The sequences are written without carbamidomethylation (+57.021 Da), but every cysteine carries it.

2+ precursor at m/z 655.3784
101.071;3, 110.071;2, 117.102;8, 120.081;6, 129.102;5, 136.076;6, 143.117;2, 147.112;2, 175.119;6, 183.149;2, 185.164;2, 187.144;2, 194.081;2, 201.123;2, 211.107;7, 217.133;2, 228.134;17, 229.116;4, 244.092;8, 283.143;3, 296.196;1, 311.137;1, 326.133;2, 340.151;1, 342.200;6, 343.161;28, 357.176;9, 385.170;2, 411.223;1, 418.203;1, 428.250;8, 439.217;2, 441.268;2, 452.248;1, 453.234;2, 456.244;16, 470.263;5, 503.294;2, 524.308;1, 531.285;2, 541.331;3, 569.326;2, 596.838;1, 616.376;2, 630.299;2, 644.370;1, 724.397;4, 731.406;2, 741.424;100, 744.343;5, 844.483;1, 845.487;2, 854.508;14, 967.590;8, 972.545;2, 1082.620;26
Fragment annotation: 175.119 y1+, 418.203 y3+, 531.285 y4+, 644.370 y5+, 741.424 y6+, 854.508 y7+, 967.590 y8+, 1082.620 y9+, 228.134 b2+, 343.161 b3+, 456.244 b4+, 569.326 b5+, 724.397 y6-NH3+, 596.838 y10-H2O++, 211.107 b2-NH3+, 326.133 b3-NH3+, 439.217 b4-NH3+, 428.250 a4+, 541.331 a5+, 201.123 int DL-CO, 229.116 int DL, 244.092 int QD, 342.200 int DLI, 357.176 int QDL, 470.263 int QDLI, 101.071 imm Q
Call: VQDLIPILNER
Probability correct: 99%
Molecular formula: C58H100N16O18
Calculated mass: 1308.7402 Da
Error: +1.6 ppm
Observed mass: 1308.742 Da
Stretches of unproven order: V1-Q2, N9-E10

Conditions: Taxon: Nasonia vitripennis. The digestion used trypsin. Measurements were performed with Q Exactive HF as the instrument.